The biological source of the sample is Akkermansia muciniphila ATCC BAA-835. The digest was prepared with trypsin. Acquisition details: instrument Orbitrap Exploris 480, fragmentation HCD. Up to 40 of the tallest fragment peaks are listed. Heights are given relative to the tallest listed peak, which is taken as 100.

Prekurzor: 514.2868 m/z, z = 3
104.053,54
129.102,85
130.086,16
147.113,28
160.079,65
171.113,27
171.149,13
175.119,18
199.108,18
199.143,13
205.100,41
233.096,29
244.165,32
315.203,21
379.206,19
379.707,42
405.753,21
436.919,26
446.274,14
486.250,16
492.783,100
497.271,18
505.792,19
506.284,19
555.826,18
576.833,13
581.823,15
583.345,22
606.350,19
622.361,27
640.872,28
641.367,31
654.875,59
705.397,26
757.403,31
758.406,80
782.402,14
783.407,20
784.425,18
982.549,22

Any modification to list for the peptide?
No, none.

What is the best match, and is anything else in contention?
1) MTPTKGDVKHWLK [fairly confident]

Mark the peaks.
y1 +K (147.113) | y3 +WL (446.274) | y6^2 +VKH (405.753) | y8 +GD (982.549) | y9^2 +K (555.826) | y10^2 +T (606.350) | y11^2 +P (654.875) | y11^3 (436.919) | y12^2 +T (705.397) | b2 +MT (233.096) | y1-H2O (129.102) | y1-NH3 (130.086) | a2 (205.100) | imm(M) (104.053)